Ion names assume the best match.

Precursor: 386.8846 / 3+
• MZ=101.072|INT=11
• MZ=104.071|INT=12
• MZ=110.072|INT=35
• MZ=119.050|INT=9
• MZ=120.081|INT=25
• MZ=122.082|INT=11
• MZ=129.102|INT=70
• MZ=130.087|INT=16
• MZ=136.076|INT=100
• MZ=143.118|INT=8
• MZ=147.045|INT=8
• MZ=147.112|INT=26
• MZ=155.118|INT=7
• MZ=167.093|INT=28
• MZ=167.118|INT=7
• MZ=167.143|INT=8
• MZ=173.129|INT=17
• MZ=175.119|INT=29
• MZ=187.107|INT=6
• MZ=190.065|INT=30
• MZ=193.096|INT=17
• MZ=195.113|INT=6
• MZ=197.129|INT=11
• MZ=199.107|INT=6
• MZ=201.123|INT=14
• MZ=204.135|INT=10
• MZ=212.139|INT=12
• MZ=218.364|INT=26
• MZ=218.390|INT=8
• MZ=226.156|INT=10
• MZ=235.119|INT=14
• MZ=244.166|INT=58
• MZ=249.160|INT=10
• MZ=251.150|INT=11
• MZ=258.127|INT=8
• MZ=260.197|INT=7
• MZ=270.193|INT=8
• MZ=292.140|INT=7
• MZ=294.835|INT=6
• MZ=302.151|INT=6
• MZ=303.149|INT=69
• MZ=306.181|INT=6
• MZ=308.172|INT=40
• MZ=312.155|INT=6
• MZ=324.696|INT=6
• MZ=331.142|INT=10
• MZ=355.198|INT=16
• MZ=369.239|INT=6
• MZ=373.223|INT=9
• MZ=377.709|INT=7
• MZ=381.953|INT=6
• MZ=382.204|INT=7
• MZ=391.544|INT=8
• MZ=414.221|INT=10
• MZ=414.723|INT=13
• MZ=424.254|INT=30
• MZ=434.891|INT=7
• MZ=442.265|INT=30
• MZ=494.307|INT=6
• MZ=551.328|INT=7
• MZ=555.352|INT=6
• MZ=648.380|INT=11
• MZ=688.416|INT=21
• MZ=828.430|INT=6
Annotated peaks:
| m/z | ion |
|---|---|
| 110.072 | imm. H |
| 129.102 | y1-H2O |
| 130.087 | y1-NH3 |
| 136.076 | imm. Y |
| 147.112 | y1 |
| 249.160 | a2 |
| 260.197 | y2 |
| 294.835 | y7+++ |
| 324.696 | y5++ |
| 373.223 | y6++ |
| 414.221 | b3 |
| 551.328 | y4 |
| 648.380 | y5 |
Leading candidate: YLHPPPH[+57.0215]LK
ID confidence: 0.70
Other candidates: other (prob. 0.30)

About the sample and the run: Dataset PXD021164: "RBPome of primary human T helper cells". Taxonomy: Homo sapiens. Sample details: material: CD4+ T helper cells (TH0 culture); treatment: UV crosslinking; extract: oligo-dT RNA interactome capture eluate, RNase treated. Protease for the digest: trypsin. The measurements used Q Exactive HF as the mass spectrometer and HCD for fragmentation.